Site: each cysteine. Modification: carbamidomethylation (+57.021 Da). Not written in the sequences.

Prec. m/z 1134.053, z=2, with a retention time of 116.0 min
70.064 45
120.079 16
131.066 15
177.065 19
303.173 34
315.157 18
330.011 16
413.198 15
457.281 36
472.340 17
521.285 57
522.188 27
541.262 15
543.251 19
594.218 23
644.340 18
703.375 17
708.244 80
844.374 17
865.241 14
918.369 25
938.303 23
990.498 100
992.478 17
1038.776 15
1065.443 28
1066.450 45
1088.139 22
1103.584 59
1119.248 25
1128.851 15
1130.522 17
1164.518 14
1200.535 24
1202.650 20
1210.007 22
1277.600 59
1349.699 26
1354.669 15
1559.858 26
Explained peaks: y2 +QR (303.173) | y4 +AF (521.285) | y9 (990.498) | y10 +L (1103.584) | y11 +V (1202.650) | y12 +F (1349.699) | y14 +PL (1559.858) | b5 (522.188) | b7 +AD (708.244) | b9 +PL (918.369) | b10 +F (1065.443) | b11 +V (1164.518) | b12 +L (1277.600) | internal-PLFV (457.281) | internal-PGLSDA (541.262) | P immonium (70.064) | F immonium (120.079)
What it could be:
1. FGDSDADPLFVLPGLSDAFQR (confidence 0.90)
Calculated monoisotopic mass: 2266.0906 Da
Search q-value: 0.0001
Source protein: Alpha/beta hydrolase (hydD, I3R523)
Protein positions: 17-37
Protein's organism: Haloferax mediterranei
Measured neutral mass: 2266.091 Da
Order not shown by the fragments: F1-D5, A6-D7, P8-L9, P13-D17, A18-F19, Q20-R21

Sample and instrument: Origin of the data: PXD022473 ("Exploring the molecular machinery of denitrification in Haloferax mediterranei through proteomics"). The sample under study is from Haloferax mediterranei ATCC 33500. Recorded for this sample: strain: R-4 (ATCC 33500); material: membrane fraction (detergent micelles); genotype: wild type; treatment: anaerobic with 50 mM nitrate (denitrifying); time: 6 days anaerobic incubation; medium: 20% salt water with 0.5% yeast extract; extract: Triton X-100 solubilised membrane proteins; method: reversed-phase peptide LC, positive ESI QTOF, Auto MS/MS. For digestion, trypsin was used. The experiment used CID for fragmentation.